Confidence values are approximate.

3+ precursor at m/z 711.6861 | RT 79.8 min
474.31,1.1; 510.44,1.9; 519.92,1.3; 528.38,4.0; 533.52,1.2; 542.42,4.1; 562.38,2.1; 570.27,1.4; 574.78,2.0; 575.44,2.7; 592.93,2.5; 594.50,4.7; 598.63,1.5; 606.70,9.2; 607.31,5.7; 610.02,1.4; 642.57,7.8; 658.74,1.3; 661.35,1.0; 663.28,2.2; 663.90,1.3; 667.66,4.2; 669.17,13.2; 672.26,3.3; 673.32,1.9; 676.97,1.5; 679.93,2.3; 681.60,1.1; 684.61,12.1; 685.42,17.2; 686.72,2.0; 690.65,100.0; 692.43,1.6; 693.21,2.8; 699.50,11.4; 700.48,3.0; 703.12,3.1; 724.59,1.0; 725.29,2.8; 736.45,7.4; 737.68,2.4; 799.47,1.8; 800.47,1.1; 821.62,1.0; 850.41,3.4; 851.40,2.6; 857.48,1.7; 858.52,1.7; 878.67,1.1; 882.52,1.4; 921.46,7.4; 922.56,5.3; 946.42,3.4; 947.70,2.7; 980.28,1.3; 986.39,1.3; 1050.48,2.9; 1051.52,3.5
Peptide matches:
#1 (tmt)-QLVDNM(ox)HEANPM(ox)LGFR (high)
PTMs: a TMT 6/10/11-plex tag on the N-terminus, oxidation on M6 and oxidation on M12; Chemical formula: C88[13C]4H146N25[15N]O28S2; Precursor error: +0.9 ppm; Explained intensity: 58%; Cleavages seen: 6 of 15; From protein: Pyruvate, phosphate dikinase (PPDK, A0SNX6); Residues: 645-660; Residues the ladder does not order: Q1-D4, N5-M6, P11-R16
Ions assigned: 594.50 [y10^2]; 606.70 [b8^2]; 685.42 [b4]; 690.65 [b10-H2O^2]; 699.50 [b10^2]; 736.45 [y6]; 850.41 [y7]; 921.46 [y8]; 922.56 [y8 iso1]; 946.42 [b6]; 1050.48 [y9]

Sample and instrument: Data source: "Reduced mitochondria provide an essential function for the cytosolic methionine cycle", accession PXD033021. The sample originates from Paratrimastix pyriformis. Conditions of this sample: material: cells; tmt channels: differential centrifugation subcellular fractions (LOPIT). Digestion protease: trypsin. For these measurements the instrument was Orbitrap Fusion and fragmentation was done by CID. Fragment masses are of low resolution, good to about 0.5 m/z.